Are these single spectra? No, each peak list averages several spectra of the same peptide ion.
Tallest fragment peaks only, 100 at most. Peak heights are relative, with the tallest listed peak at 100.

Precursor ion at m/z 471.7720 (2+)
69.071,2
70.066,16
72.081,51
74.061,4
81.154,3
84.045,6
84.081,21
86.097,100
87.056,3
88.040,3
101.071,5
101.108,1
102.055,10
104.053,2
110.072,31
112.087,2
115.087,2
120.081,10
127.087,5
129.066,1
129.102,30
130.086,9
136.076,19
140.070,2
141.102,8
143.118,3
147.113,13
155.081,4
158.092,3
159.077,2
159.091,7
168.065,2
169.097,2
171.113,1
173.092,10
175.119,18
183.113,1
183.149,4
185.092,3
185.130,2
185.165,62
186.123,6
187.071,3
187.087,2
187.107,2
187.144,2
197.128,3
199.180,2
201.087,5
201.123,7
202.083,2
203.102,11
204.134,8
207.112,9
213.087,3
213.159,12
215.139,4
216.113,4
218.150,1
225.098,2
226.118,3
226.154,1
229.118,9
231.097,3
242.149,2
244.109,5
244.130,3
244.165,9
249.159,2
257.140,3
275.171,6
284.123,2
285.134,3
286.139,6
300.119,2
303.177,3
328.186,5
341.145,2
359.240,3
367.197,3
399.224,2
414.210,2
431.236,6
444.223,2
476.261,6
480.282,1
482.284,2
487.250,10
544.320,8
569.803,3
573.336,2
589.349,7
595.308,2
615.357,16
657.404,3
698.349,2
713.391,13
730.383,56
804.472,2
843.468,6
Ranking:
* VIDALQQR, probability 0.99
Elemental formula: C40H71N13O13
Share of listed intensity explained: 49%
Residues whose order the peaks leave open: none
Assigned peaks:
72.081	immonium V
84.045	immonium Q-NH3
86.097	immonium L/I
88.040	immonium D
101.071	immonium Q
112.087	immonium R-NH3
158.092	y1-NH3
159.077	int. DA-CO
175.119	y1
185.130	int. AL
185.165	a2
187.071	int. DA
201.123	int. ID-CO
213.159	b2
229.118	int. ID
242.149	int. LQ
303.177	y2
328.186	b3
399.224	b4
414.210	y3-NH3
431.236	y3
544.320	y4
615.357	y5
730.383	y6
843.468	y7

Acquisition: Sample: Escherichia coli. The method of fragmentation was HCD.